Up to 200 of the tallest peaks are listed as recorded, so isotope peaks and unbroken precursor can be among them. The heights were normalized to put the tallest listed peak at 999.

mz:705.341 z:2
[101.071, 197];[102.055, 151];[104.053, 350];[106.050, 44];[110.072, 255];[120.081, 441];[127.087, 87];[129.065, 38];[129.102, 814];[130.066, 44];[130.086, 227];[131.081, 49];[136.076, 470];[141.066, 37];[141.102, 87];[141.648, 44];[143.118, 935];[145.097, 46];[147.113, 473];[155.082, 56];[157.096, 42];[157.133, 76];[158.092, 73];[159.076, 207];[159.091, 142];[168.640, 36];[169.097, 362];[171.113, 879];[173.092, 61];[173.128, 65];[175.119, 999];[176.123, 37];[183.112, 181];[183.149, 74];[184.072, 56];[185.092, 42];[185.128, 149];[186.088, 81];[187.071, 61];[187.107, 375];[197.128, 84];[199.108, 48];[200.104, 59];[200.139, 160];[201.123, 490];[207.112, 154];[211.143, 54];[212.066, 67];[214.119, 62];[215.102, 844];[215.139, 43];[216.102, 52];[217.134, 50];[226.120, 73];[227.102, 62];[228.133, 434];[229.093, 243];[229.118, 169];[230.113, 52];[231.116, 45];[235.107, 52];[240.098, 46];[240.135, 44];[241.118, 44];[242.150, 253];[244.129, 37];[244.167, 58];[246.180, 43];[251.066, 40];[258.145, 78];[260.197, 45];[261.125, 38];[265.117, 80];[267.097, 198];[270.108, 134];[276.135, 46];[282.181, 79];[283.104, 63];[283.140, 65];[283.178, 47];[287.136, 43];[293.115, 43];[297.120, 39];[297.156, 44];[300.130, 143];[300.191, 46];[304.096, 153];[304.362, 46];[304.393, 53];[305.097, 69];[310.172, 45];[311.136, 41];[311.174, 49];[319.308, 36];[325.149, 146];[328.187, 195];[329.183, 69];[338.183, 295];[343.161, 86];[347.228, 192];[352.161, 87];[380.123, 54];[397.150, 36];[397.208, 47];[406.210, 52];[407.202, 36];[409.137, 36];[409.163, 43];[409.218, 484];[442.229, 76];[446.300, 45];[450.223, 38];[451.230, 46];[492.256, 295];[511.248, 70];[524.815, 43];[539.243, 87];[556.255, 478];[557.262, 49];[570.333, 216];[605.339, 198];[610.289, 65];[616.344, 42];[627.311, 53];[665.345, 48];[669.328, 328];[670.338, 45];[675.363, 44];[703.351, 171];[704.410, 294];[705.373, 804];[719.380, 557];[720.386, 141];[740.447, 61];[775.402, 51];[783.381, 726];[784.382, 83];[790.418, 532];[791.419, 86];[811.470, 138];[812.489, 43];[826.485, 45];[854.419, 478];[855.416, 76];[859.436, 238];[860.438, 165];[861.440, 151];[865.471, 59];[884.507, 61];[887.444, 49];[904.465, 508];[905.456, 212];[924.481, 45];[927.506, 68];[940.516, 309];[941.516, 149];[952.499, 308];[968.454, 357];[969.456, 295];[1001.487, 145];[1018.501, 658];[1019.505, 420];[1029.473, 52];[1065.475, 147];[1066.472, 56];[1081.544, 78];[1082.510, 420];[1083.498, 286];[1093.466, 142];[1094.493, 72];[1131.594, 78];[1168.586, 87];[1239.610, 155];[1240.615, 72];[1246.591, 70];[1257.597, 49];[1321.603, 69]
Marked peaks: 175.119 [y1+]; 338.183 [y2+]; 409.218 [y3+]; 556.255 [y4+]; 783.381 [y6+]; 854.419 [y7+]; 968.454 [y8+]; 1082.510 [y9+]; 215.102 [b2+]; 328.187 [b3+]; 442.229 [b4+]; 627.311 [b6+]; 158.092 [y1-NH3+]; 492.256 [y4-CH4SO+]; 605.339 [y5-CH4SO+]; 719.380 [y6-CH4SO+]; 790.418 [y7-CH4SO+]; 904.465 [y8-CH4SO+]; 1018.501 [y9-CH4SO+]; 1065.475 [y9-NH3+]; 1131.594 [y10-CH4SO+]; 310.172 [b3-H2O+]; 539.243 [b5-NH3+]; 610.289 [b6-NH3+]; 187.107 [a2+]; 300.191 [a3+]; 300.130 [int. NNA]; 343.161 [int. DIN]; 104.053 [imm. M]; 136.076 [imm. Y]; 176.123 [y1+ 13C]; 557.262 [y4+ 13C]; 720.386 [y6-CH4SO+ 13C]; 784.382 [y6+ 13C]; 791.419 [y7-CH4SO+ 13C]; 855.416 [y7+ 13C]; 969.456 [y8+ 13C]; 1019.505 [y9-CH4SO+ 13C]; 1066.472 [y9-NH3+ 13C]
Best match: VDINNANIM(ox)AYR - probable
PTMs: oxidation on M9
Molecular formula: C59H96N18O20S
Monoisotopic mass: 1408.6769 Da
Matched intensity: 39%
Bond coverage: 9 of 11
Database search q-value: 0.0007
Precursor neutral mass: 1408.667 Da

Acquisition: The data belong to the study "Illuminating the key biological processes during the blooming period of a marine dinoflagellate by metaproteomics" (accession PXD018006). The biological source of the sample is Prorocentrum donghaiense. Recorded for this sample: material: cells (field phytoplankton); setting: coastal sea, dinoflagellate bloom area; extract: tryptic peptides, high-pH reversed-phase fraction. Digestion enzyme: trypsin. Acquisition details: instrument Q Exactive HF, fragmentation HCD.